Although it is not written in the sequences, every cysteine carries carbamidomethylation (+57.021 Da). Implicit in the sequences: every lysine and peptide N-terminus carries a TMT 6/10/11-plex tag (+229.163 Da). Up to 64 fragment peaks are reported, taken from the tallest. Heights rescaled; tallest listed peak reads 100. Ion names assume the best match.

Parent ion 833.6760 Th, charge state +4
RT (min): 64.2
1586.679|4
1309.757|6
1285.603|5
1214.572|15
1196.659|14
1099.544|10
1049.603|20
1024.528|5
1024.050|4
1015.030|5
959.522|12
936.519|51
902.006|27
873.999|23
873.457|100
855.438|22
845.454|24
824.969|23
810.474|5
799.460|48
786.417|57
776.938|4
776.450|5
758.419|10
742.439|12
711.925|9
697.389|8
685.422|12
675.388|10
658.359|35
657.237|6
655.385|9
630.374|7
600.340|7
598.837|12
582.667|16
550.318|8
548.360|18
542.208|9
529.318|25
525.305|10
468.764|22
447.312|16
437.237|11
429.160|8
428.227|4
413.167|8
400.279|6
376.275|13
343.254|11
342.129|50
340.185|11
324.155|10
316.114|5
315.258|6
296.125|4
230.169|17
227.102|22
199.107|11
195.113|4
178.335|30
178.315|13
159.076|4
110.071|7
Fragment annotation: y1+ (376.275), y2+ (447.312), y3+ (548.360), y4+ (685.422), y5+ (742.439), y6+ (799.460), y7+ (936.519), y7++ (468.764), y8+ (1049.603), y8++ (525.305), y9++ (598.837), y10+ (1309.757), y10++ (655.385), y11++ (711.925), y12++ (776.450), y13++ (824.969), y13+++ (550.318), y14+++ (582.667), y15++ (902.006), y16++ (959.522), y17++ (1024.050), b1+ (343.254), b2+ (400.279), b3+ (529.318), b4+ (658.359), b5+ (786.417), b6+ (873.457), b8+ (1099.544), b9+ (1214.572), b10+ (1285.603), y17-H2O++ (1015.030), b6-H2O+ (855.438), a1+ (315.258), a5+ (758.419), a6+ (845.454), int PP (195.113), int PE-CO (199.107), int PE (227.102), int GEE (316.114), int PPE (324.155), int PEL (340.185), int PED (342.129), int PEDA (413.167), int SPED (429.160), int PPEL (437.237), int PEDAE (542.208), int PELLF (600.340), int PEDAED (657.237), int PPELLF (697.389), imm H (110.071), tag ion (230.169)
Candidate sequences: {"IGEEQSPEDAEDGPPELLFIHGGHTAK": "99%"}
Mods: only the fixed ones
Calculated mass: 3330.6774 Da
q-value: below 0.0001
Protein match: Histone-binding protein RBBP4 (RBBP4, Q09028)
Organism: Homo sapiens
Order taken from the database: P7-E8

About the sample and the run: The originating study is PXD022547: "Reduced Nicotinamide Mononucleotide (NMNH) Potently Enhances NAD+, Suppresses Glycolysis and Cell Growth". Sampled organism(s): Homo sapiens. Sample conditions: material: cultured cells. Protease for the digest: trypsin. Instrument used: Orbitrap Fusion Lumos. Fragmentation used: HCD.